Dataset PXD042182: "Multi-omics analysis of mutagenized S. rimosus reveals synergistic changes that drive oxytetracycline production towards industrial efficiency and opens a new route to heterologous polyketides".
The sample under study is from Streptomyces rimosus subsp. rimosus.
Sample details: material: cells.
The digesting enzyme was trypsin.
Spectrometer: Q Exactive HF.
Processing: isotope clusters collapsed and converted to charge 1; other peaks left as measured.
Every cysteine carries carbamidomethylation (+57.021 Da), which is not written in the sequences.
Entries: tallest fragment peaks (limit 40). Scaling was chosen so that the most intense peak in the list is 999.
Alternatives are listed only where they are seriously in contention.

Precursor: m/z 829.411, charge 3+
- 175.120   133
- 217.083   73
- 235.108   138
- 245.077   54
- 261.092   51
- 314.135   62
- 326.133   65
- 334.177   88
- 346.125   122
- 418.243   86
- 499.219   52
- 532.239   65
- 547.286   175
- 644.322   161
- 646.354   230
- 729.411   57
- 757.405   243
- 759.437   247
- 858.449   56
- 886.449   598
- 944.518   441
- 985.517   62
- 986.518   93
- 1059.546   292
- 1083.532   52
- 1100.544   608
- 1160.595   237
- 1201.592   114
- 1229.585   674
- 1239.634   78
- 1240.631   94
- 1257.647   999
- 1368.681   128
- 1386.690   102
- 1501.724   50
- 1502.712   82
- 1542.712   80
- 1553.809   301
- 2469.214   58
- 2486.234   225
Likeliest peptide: VRDCLLEVDEPTDGQLVEKDR
Assignment confidence: 99%
Alternative assignments: n/a
Mods: only the fixed ones | Cleavages seen: 14 of 20 | Taxon: Streptomyces rimosus | Order not fixed by the main ion series: V1-L5, G14-Q15, K19-D20
Peaks accounted for:
175.120,y1 +R
418.243,y3 +KD
547.286,y4 +E
646.354,y5 +V
759.437,y6 +L
944.518,y8 +GQ
1059.546,y9 +D
1160.595,y10 +T
1257.647,y11 +P
1386.690,y12 +E
1501.724,y13 +D
644.322,b5
757.405,b6 +L
886.449,b7 +E
985.517,b8 +V
1100.544,b9 +D
1229.585,b10 +E
1542.712,b13 +PTD
1239.634,y11-H2O
1240.631,y11-NH3
1368.681,y12-H2O
729.411,a6
858.449,a7
1201.592,a10
2486.234,precursor
217.083,int TD
245.077,int DE
314.135,int PTD
499.219,int PTDGQ